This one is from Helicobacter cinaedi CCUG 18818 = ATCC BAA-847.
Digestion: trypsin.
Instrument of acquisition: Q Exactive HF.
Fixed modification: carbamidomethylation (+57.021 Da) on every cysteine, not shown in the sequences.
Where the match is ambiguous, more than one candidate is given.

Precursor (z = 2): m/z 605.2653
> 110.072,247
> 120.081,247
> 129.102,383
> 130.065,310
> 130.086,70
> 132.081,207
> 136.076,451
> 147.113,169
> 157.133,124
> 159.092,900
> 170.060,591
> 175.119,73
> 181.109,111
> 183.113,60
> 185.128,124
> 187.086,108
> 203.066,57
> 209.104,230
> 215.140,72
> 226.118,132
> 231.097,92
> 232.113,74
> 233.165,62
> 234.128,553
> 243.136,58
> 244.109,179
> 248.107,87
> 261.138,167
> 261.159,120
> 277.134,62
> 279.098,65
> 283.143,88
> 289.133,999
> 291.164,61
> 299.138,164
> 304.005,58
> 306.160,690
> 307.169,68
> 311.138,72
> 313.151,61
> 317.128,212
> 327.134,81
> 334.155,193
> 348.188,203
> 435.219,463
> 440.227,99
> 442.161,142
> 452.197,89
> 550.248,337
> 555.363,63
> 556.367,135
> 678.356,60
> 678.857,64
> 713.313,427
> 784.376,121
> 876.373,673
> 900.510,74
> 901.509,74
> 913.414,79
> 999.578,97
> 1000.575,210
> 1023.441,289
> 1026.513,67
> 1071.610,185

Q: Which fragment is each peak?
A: {"120.081": "imm F", "129.102": "y1-H2O+", "130.086": "y1-NH3+", "136.076": "imm Y", "147.113": "y1+", "159.092": "imm W", "203.066": "internal-DS", "261.159": "y2+", "279.098": "internal-YD", "283.143": "internal-FY-CO", "299.138": "internal-YY-CO", "306.160": "a2+", "311.138": "internal-FY", "327.134": "internal-YY", "334.155": "b2+", "348.188": "y3+", "435.219": "y4+", "442.161": "internal-YYD", "550.248": "y5+", "713.313": "y6+", "876.373": "y7+", "1023.441": "y8+"}

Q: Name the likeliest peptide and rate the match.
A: WFYYDSSNK
How sure: 0.99